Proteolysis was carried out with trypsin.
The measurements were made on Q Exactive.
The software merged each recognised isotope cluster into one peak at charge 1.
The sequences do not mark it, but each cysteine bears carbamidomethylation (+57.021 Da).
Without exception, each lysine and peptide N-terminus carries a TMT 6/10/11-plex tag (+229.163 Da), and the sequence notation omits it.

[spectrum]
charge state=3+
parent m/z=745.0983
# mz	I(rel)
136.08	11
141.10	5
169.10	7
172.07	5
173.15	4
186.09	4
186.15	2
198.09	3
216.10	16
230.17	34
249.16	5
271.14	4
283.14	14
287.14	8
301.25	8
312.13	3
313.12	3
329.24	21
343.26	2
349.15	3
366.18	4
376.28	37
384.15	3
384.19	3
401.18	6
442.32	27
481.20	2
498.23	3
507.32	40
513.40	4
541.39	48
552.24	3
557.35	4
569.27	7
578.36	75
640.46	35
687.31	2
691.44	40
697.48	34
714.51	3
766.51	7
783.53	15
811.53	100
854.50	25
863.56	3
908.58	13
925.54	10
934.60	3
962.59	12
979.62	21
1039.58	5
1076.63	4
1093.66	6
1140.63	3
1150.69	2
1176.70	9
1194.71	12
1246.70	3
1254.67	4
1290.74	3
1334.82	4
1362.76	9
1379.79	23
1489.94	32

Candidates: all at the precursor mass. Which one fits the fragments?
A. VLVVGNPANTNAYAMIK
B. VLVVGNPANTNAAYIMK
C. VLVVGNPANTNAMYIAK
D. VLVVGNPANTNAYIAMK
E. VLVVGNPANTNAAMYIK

The answer is VLVVGNPANTNAYIAMK, option D. The b and y ion matches total 18 for A, 18 for B, 17 for C, 20 for D and 17 for E.

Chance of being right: 99%
What each peak is:
imm(Y): 136.08
PA-CO internal: 141.10
PA internal: 169.10
GN internal: 172.07
AN internal: 186.09
NT-H2O internal: 198.09
NT internal: 216.10
whole tag: 230.17
VGN internal: 271.14
NPA internal: 283.14
ANT internal: 287.14
a1: 301.25
b1: 329.24
NAY internal: 349.15
y1: 376.28
PANT internal: 384.19
ANTN internal: 401.18
b2: 442.32
PANTN internal: 498.23
y2: 507.32
a3: 513.40
b3: 541.39
PANTNA internal: 569.27
y3: 578.36
b4: 640.46
y4: 691.44
b5: 697.48
a6: 783.53
b6: 811.53
y5: 854.50
b7: 908.58
y6: 925.54
b8-NH3: 962.59
b8: 979.62
y7: 1039.58
b9-NH3: 1076.63
b9: 1093.66
y8: 1140.63
b10-H2O: 1176.70
b10: 1194.71
y9: 1254.67
b11-H2O: 1290.74
b12-NH3: 1362.76
b12: 1379.79